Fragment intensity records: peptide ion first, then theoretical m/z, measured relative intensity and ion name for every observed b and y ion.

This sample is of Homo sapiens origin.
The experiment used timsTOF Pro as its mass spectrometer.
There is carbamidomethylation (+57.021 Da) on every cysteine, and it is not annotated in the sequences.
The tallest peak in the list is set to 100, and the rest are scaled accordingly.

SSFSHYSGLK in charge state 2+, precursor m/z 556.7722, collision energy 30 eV
(317.218,45) (y3)
(404.250,97) (y4)
(567.314,76) (y5)
(704.373,45) (y6)
(709.294,16) (b6)
(791.405,100) (y7)
(853.348,90) (b8)
(938.473,97) (y8)
(966.432,76) (b9)
(1025.505,16) (y9)

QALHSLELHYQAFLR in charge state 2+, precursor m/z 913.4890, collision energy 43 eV
(288.203,51) (y2)
(313.187,20) (b3)
(435.271,44) (y3)
(450.246,53) (b4)
(506.309,31) (y4)
(537.278,100) (b5)
(634.367,61) (y5)
(650.362,30) (b6)
(779.405,40) (b7)
(797.430,30) (y6)
(892.489,33) (b8)
(934.489,38) (y7)
(1029.548,17) (b9)
(1047.573,45) (y8)
(1176.616,19) (y9)
(1289.700,51) (y10)
(1320.670,18) (b11)
(1376.732,16) (y11)

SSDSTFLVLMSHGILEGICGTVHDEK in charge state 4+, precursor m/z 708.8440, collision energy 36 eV
(276.155,71) (y2)
(290.098,18) (b3)
(377.130,24) (b4)
(391.182,26) (y3)
(393.193,59) (y7++)
(473.208,52) (y8++)
(478.178,46) (b5)
(528.241,100) (y4)
(529.750,60) (y9++)
(558.261,18) (y10++)
(625.246,54) (b6)
(627.310,30) (y5)
(679.324,55) (y12++)
(728.357,36) (y6)
(738.330,15) (b7)
(764.377,29) (y14++)
(785.379,81) (y7)
(876.423,87) (y16++)
(941.943,51) (y17++)
(945.409,33) (y8)
(998.485,55) (y18++)
(1048.019,22) (y19++)
(1058.494,7) (y9)
(1104.561,35) (y20++)
(1115.515,9) (y10)
(1178.095,32) (y21++)
(1244.558,15) (y11)
(1357.642,15) (y12)

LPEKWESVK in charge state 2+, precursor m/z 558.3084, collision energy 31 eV
(333.213,84) (y3)
(340.187,100) (b3)
(462.256,16) (y4)
(648.335,99) (y5)
(654.361,48) (b5)
(776.430,88) (y6)
(783.404,12) (b6)
(870.436,14) (b7)
(905.473,76) (y7)
(969.504,14) (b8)
(1002.525,79) (y8)

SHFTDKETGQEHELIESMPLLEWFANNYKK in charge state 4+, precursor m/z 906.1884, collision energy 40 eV
(225.098,28) (b2)
(275.208,8) (y2)
(372.167,26) (b3)
(438.271,33) (y3)
(473.214,43) (b4)
(535.775,31) (y8++)
(552.314,31) (y4)
(588.241,29) (b5)
(600.296,43) (y9++)
(630.778,38) (b11++)
(656.838,100) (y10++)
(666.357,24) (y5)
(699.308,26) (b12++)
(713.380,32) (y11++)
(716.336,31) (b6)
(737.394,47) (y6)
(761.906,28) (y12++)
(763.829,25) (b13++)
(820.371,25) (b14++)
(845.379,37) (b7)
(876.913,34) (b15++)
(884.462,56) (y7)
(935.464,14) (y15++)
(941.434,25) (b16++)
(946.427,52) (b8)
(984.950,40) (b17++)
(992.006,29) (y16++)
(1048.548,50) (y17++)
(1050.471,43) (b18++)
(1070.542,29) (y8)
(1098.997,45) (b19++)
(1113.069,22) (y18++)
(1155.539,42) (b20++)
(1199.584,46) (y9)
(1212.081,30) (b21++)
(1276.602,23) (b22++)
(1312.668,18) (y10)
(1369.642,29) (b23++)

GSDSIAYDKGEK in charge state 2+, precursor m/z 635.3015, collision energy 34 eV
(260.088,13) (b3)
(276.155,7) (y2)
(333.177,17) (y3)
(347.120,21) (b4)
(460.204,8) (b5)
(461.272,43) (y4)
(531.241,7) (b6)
(576.299,22) (y5)
(694.304,4) (b7)
(739.362,18) (y6)
(810.399,100) (y7)
(923.483,15) (y8)
(994.448,5) (b10)
(1010.515,14) (y9)
(1125.542,8) (y10)

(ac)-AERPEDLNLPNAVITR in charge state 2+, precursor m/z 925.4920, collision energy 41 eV
(243.098,26) (b2)
(399.199,31) (b3)
(625.294,65) (b5)
(673.399,26) (y6)
(740.321,100) (b6)
(770.452,60) (y7)
(853.405,25) (b7)
(967.448,65) (b8)
(1080.532,62) (b9)
(1110.663,12) (y10)
(1225.690,32) (y11)
(1291.628,26) (b11)
(1451.785,48) (y13)
(1461.733,12) (b13)

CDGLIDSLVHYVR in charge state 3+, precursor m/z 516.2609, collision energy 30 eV
(274.187,51) (y2)
(276.065,7) (b2)
(287.658,30) (y4++)
(333.086,30) (b3)
(337.193,24) (y5++)
(437.251,38) (y3)
(446.170,19) (b4)
(494.764,32) (y8++)
(551.306,100) (y9++)
(559.254,25) (b5)
(574.310,59) (y4)
(607.848,15) (y10++)
(673.378,49) (y5)
(761.313,17) (b7)
(786.462,6) (y6)
(873.494,17) (y7)
(988.521,64) (y8)
(1101.605,16) (y9)

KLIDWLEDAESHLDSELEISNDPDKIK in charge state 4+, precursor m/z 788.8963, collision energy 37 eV
(470.297,100) (b4)
(600.372,53) (y5)
(715.398,54) (y6)
(775.896,72) (b13++)
(876.926,89) (b15++)
(916.473,94) (y8)
(941.447,44) (b16++)
(997.989,74) (b17++)
(1029.557,53) (y9)
(1119.052,50) (b19++)
(1158.600,17) (y10)
(1300.642,83) (b11)

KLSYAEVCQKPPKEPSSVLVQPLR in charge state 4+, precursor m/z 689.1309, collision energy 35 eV
(242.186,23) (b2)
(257.161,72) (y4++)
(288.203,22) (y2)
(306.695,34) (y5++)
(363.237,34) (y6++)
(385.256,60) (y3)
(456.287,58) (y8++)
(492.282,18) (b4)
(513.314,70) (y4)
(548.330,38) (y10++)
(563.319,48) (b5)
(612.383,100) (y5)
(612.851,10) (y11++)
(652.837,42) (b11++)
(692.361,17) (b6)
(725.425,36) (y13++)
(725.467,58) (y6)
(765.411,8) (b13++)
(773.951,41) (y14++)
(791.430,36) (b7)
(824.535,8) (y7)
(829.932,9) (b14++)
(837.999,38) (y15++)
(902.028,39) (y16++)
(911.567,18) (y8)
(921.975,34) (b16++)
(951.460,41) (b8)
(965.491,8) (b17++)
(982.043,53) (y17++)
(998.599,17) (y9)
(1015.025,49) (b18++)
(1031.578,22) (y18++)
(1071.567,9) (b19++)
(1079.519,22) (b9)
(1095.652,10) (y10)
(1096.099,28) (y19++)
(1131.617,38) (y20++)
(1207.614,45) (b10)
(1224.695,21) (y11)

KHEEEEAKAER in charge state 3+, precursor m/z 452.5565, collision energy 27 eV
(252.150,27) (y4++)
(266.161,27) (b2)
(287.669,49) (y5++)
(304.162,32) (y2)
(375.199,43) (y3)
(395.204,6) (b3)
(416.712,21) (y7++)
(481.233,28) (y8++)
(503.294,59) (y4)
(524.246,23) (b4)
(545.754,29) (y9++)
(574.331,100) (y5)
(614.284,21) (y10++)
(653.289,26) (b5)
(703.373,5) (y6)
(782.332,12) (b6)
(832.416,15) (y7)
(853.369,27) (b7)
(961.458,33) (y8)
(1090.501,25) (y9)

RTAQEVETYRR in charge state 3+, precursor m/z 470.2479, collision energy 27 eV
(229.130,48) (b4++)
(293.651,45) (b5++)
(298.169,77) (y4++)
(329.193,33) (b3)
(343.185,29) (b6++)
(362.690,84) (y5++)
(412.225,42) (y6++)
(457.252,84) (b4)
(476.746,55) (y7++)
(494.283,40) (y3)
(576.294,40) (y9++)
(586.294,100) (b5)
(595.331,34) (y4)
(617.812,39) (b10++)
(626.818,49) (y10++)
(685.363,35) (b6)
(724.374,8) (y5)
(814.405,11) (b7)